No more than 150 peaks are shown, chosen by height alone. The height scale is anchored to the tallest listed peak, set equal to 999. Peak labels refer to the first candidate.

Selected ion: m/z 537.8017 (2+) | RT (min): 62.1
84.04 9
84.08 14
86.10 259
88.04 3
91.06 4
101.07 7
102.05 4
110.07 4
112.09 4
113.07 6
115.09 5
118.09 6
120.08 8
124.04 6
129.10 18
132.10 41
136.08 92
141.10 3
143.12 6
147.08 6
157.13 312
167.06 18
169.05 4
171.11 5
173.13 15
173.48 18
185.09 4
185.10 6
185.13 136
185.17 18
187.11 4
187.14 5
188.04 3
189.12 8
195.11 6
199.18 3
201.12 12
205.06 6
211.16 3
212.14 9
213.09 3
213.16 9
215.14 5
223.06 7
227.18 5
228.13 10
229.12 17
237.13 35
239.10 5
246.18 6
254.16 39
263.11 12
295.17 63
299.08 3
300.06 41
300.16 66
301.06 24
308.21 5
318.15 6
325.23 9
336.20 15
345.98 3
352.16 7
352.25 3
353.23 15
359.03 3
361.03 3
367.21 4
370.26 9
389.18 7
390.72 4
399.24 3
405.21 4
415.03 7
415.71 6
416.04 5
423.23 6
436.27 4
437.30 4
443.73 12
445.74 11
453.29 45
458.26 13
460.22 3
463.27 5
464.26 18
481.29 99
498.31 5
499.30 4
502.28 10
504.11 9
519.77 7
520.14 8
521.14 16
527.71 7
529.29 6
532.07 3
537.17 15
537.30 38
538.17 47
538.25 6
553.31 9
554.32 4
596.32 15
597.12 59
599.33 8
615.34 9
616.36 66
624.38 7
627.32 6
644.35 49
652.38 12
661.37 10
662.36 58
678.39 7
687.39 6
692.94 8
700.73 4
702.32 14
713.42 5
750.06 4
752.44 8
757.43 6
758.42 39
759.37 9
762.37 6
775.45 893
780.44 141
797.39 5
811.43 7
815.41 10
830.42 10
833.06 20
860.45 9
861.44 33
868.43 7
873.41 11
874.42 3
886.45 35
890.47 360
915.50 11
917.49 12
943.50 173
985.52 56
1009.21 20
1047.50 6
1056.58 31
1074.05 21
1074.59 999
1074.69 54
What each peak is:
m/z 132.10: y1
m/z 295.17: y2
m/z 423.23: y3
m/z 678.39: y5
m/z 775.45: y6
m/z 890.47: y7
m/z 445.74: y7++
m/z 502.28: y8++
m/z 185.13: b2
m/z 300.16: b3
m/z 553.31: b5
m/z 652.38: b6
m/z 780.44: b7
m/z 390.72: b7++
m/z 943.50: b8
m/z 405.21: y3-H2O
m/z 661.37: y5-NH3
m/z 758.42: y6-NH3
m/z 157.13: a2
m/z 624.38: a6
m/z 915.50: a8
m/z 529.29: p-NH3++
m/z 1074.59: p
m/z 185.09: internal DP-CO
m/z 201.12: internal ID-CO
m/z 213.09: internal DP
m/z 228.13: internal VQ
m/z 229.12: internal ID
m/z 254.16: internal PR
m/z 353.23: internal PRV
m/z 481.29: internal PRVQ
m/z 644.35: internal PRVQY
m/z 84.04: imm. Q-NH3
m/z 86.10: imm. L/I
m/z 88.04: imm. D
m/z 101.07: imm. Q
m/z 112.09: imm. R-NH3
m/z 136.08: imm. Y
Possible identities:
- AIDPRVQYL (secure, 99%)
Mods: none | Calculated monoisotopic mass: 1073.5869 Da | Precursor mass error: +1.8 ppm | Intensity explained: 74% | Organism: Homo sapiens

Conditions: The sample was obtained from Homo sapiens. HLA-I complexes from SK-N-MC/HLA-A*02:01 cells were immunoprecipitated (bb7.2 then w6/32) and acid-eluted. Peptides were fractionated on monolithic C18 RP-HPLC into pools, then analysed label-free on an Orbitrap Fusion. Sample conditions: run type: fraction series; strain: SK-N-MC expressing HLA-A*02:01; material: cells; health: Ewing sarcoma; treatment: untreated; extract: HLA class I peptides (bb7.2 immunoprecipitation); fraction: 10. No protease step here; the peptides were measured undigested. Acquired on Orbitrap Fusion.